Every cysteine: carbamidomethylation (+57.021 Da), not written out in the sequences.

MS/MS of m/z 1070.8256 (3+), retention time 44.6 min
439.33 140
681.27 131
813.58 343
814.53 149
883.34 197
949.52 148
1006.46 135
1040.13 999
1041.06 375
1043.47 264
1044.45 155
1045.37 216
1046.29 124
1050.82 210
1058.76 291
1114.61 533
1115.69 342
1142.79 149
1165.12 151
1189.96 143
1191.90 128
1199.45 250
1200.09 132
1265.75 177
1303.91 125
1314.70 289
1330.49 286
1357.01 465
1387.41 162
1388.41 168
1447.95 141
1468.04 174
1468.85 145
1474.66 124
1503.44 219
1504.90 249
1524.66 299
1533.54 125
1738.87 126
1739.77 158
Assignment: ANFLCNQYGMDPITLGSTIACAMELYEK [90%]
Modified residues: only the fixed ones
Molecular formula: C139H216N34O45S4
Theoretical neutral mass: 3209.4542 Da
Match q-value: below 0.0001
Neutral mass: 3209.455 Da
Labelled peaks:
439.33  y3+
681.27  y5+
813.58  b14++
883.34  y7+
1006.46  y18++
1040.13  b19-H2O++
1043.47  y8+
1044.45  y8+ 13C
1114.61  y9+
1115.69  y9+ 13C
1199.45  b10+
1200.09  b22++
1265.75  b23++
1314.70  b11+
1330.49  b24++
1468.04  b26++
1524.66  b13+
1738.87  b15+
1739.77  b15+ 13C

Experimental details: The sample was obtained from Eubacterium limosum. The sample: strain: ATCC 8486; material: cells; medium: defined medium with 50 mM proline betaine; treatment: growth substrate proline betaine. The protein sample was treated with trypsin for digestion. The experiment used Orbitrap Fusion as its mass spectrometer. MS2 resolution: low (0.5 m/z tolerance).